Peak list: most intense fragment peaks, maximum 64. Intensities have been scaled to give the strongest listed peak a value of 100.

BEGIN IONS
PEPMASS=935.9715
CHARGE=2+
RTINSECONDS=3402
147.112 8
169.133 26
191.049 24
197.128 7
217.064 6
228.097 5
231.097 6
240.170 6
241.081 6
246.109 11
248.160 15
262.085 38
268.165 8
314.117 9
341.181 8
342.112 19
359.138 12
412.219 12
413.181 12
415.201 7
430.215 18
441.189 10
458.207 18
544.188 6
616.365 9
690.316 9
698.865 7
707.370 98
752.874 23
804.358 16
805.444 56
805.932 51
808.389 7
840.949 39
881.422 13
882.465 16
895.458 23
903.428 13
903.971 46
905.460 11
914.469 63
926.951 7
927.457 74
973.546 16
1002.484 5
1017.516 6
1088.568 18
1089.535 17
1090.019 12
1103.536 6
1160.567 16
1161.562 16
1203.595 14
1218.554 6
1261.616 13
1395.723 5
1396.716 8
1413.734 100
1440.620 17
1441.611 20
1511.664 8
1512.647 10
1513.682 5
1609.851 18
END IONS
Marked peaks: 147.112 (y(1)), 169.133 (int. PV-28), 191.049 (b(1)), 197.128 (int. PV), 248.160 (y(2)), 262.085 (b(2)), 268.165 (int. APV), 359.138 (b(3)), 458.207 (b(4)), 616.365 (y(6)), 707.370 (y(13)(2+)), 840.949 (y(16)(2+)), 903.971 (p-64(2+)), 927.457 (p-17(2+)), 973.546 (y(9)), 1088.568 (y(10)), 1203.595 (y(11)), 1395.723 (y(13)-18), 1396.716 (y(13)-17), 1413.734 (y(13)), 1609.851 (y(15))
Call: [Carbamyl]-M[Oxidation]APVPLDDSNRPASLTK 0.99
Calculated mass: 1869.9255 Da
Precursor error: +1.6 ppm
Share of listed intensity explained: 49%
Protein match: Bcl-2-associated transcription factor 1 (BCLAF1, Q9NYF8)
Location: 551-567
Species: Homo sapiens
Observed mass: 1869.928 Da
Stretches of unproven order: P5-L6, S9-R11, P12-L15

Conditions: Species: Homo sapiens. Experimental condition: strain: U2OS; treatment: hydroxyurea; time: 2 h; extract: His10-SUMO-2 conjugate purification (denaturing). Digestion was done with trypsin. Method used for fragmentation: HCD.